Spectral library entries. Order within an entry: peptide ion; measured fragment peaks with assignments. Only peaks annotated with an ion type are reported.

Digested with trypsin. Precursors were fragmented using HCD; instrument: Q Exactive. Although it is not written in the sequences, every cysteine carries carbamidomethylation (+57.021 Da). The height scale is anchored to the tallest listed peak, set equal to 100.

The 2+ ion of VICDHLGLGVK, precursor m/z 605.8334
(84.081; 25) = K-NH3 immonium;
(86.097; 100) = L/I immonium;
(110.072; 11) = H immonium;
(129.103; 35) = y1-H2O;
(130.087; 20) = y1-NH3;
(133.043; 15) = C(cam) immonium;
(147.113; 28) = y1;
(157.098; 8) = GV internal;
(185.166; 78) = a2;
(213.160; 17) = b2;
(228.136; 4) = GLG internal;
(276.067; 4) = CD internal;
(303.204; 9) = y3;
(362.231; 5) = y7++;
(413.123; 6) = CDH internal;
(473.309; 17) = y5;
(491.249; 4) = y9-NH3++;
(499.760; 27) = y9++;
(526.212; 3) = ICDH internal;
(556.301; 17) = y10++;
(586.395; 12) = y6;
(597.284; 3) = a5;
(625.282; 4) = b5;
(723.454; 13) = y7;
(738.367; 4) = b6;
(838.480; 13) = y8;
(965.487; 6) = b9;
(981.481; 6) = y9-NH3;
(998.512; 35) = y9
Chance of being right: 99%

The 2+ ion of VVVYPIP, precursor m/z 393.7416
(70.065; 63) = P immonium;
(72.081; 31) = V immonium;
(86.096; 41) = L/I immonium;
(116.071; 100) = y1;
(136.076; 4) = Y immonium;
(171.149; 10) = a2;
(199.144; 19) = b2;
(211.144; 7) = y2-H2O;
(233.128; 1) = YP-CO internal;
(235.144; 4) = VY-CO internal;
(261.123; 4) = YP internal;
(263.139; 5) = VY internal;
(298.213; 23) = b3;
(326.208; 1) = y3;
(360.191; 4) = VYP internal;
(362.208; 4) = VVY internal;
(374.208; 1) = YPI internal;
(433.281; 6) = a4;
(459.261; 3) = VVYP internal;
(461.276; 6) = b4;
(530.333; 2) = a5;
(558.326; 2) = b5
Chance of being right: 85%

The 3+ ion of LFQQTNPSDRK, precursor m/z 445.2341
(101.071; 20) = Q immonium;
(120.081; 100) = F immonium;
(129.103; 42) = y1-H2O;
(130.087; 29) = y1-NH3;
(147.114; 30) = y1;
(233.165; 70) = a2;
(261.161; 16) = b2;
(301.667; 17) = y5++;
(303.215; 14) = y2;
(464.729; 17) = y8-NH3++;
(505.278; 13) = y4;
(528.267; 29) = y9-H2O++;
(528.763; 48) = y9-NH3++;
(537.272; 7) = y9++;
(602.329; 73) = y5;
(610.805; 13) = y10++;
(699.344; 6) = y6-NH3;
(716.368; 11) = y6;
(817.417; 22) = y7;
(945.475; 8) = y8
Chance of being right: 99%

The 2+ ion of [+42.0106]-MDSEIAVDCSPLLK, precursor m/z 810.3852
(129.102; 35) = y1-H2O;
(130.086; 21) = y1-NH3;
(143.118; 21) = AV-CO internal;
(146.063; 14) = a1;
(147.113; 37) = y1;
(171.113; 19) = AV internal;
(174.058; 50) = b1;
(183.149; 28) = PL-CO internal;
(199.071; 37) = SE-H2O internal;
(211.144; 39) = PL internal;
(217.081; 16) = SE internal;
(260.197; 23) = y2;
(289.085; 44) = b2;
(314.099; 28) = DSE-H2O internal;
(324.230; 14) = PLL internal;
(332.107; 19) = DSE internal;
(348.123; 15) = a3;
(358.107; 83) = b3-H2O;
(376.117; 38) = b3;
(470.334; 76) = y4;
(487.149; 95) = b4-H2O;
(505.160; 82) = b4;
(557.368; 18) = y5;
(618.238; 40) = b5;
(689.278; 27) = b6;
(717.400; 34) = y6;
(832.423; 74) = y7;
(931.492; 64) = y8;
(1002.531; 100) = y9;
(1115.621; 37) = y10
Chance of being right: 99%

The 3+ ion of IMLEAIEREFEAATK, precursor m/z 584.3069
(129.103; 19) = y1-H2O;
(130.087; 10) = y1-NH3;
(147.113; 21) = y1;
(201.088; 3) = EA internal;
(215.140; 11) = LE-CO internal;
(217.138; 100) = a2;
(230.150; 8) = y2-H2O;
(243.135; 13) = LE internal;
(245.133; 34) = b2;
(248.161; 30) = y2;
(314.172; 8) = LEA internal;
(319.199; 11) = y3;
(358.216; 3) = b3;
(374.175; 3) = MLE internal;
(390.236; 16) = y4;
(470.275; 3) = AIER internal;
(519.279; 4) = y5;
(597.312; 5) = y10++;
(632.832; 20) = y11++;
(666.347; 3) = y6;
(688.351; 5) = y12-H2O++;
(688.849; 6) = y12-H2O++ isotope;
(697.353; 29) = y12++;
(744.888; 6) = y13-H2O++;
(745.391; 6) = y13-H2O++ isotope;
(753.896; 95) = y13++;
(819.417; 34) = y14++;
(951.488; 3) = y8;
(1080.536; 4) = y9;
(1193.618; 3) = y10;
(1264.656; 5) = y11
Chance of being right: 99%